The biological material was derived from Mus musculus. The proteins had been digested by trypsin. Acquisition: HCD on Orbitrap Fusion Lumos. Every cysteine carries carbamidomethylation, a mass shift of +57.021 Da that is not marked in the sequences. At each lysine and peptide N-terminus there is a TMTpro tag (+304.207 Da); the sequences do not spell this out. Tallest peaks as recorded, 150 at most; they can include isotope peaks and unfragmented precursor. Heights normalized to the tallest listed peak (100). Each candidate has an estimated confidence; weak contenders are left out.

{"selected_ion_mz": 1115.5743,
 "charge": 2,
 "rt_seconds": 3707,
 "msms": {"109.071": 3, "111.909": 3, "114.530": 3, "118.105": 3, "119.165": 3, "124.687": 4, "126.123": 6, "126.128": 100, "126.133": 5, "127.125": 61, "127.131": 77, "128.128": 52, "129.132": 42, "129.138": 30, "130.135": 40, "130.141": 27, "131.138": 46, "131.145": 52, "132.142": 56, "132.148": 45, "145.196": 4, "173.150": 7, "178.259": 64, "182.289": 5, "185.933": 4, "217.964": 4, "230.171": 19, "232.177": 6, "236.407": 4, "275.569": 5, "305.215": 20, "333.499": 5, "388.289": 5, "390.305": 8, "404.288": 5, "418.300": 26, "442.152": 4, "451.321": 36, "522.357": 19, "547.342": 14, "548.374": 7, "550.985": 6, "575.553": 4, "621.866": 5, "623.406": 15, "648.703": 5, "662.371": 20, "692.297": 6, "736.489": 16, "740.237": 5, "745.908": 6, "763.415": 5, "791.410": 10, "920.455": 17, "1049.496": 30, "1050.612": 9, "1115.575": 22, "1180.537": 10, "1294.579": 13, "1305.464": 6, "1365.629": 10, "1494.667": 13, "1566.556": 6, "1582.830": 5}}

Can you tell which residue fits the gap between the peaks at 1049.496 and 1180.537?
The distance between the peaks is 131.041, which fits the residue mass of methionine (M), 131.040.

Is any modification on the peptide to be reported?
No reportable modification.

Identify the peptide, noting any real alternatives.
LEDEEEMNAELTAK (confident, 99%)

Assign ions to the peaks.
126.123 is tag reporter; 126.128 is tag reporter; 126.133 is tag reporter; 127.125 is tag reporter; 127.131 is tag reporter; 128.128 is tag reporter; 129.132 is tag reporter; 129.138 is tag reporter; 130.135 is tag reporter; 130.141 is tag reporter; 131.138 is tag reporter; 131.145 is tag reporter; 132.142 is tag reporter; 132.148 is tag reporter; 305.215 is cleaved tag; 390.305 is a(1); 418.300 is b(1); 451.321 is y(1); 522.357 is y(2); 547.342 is b(2); 623.406 is y(3); 662.371 is b(3); 736.489 is y(4); 763.415 is a(4); 791.410 is b(4); 920.455 is b(5); 1049.496 is b(6); 1050.612 is y(7); 1115.575 is precursor^2+; 1180.537 is b(7); 1294.579 is b(8); 1365.629 is b(9); 1494.667 is b(10)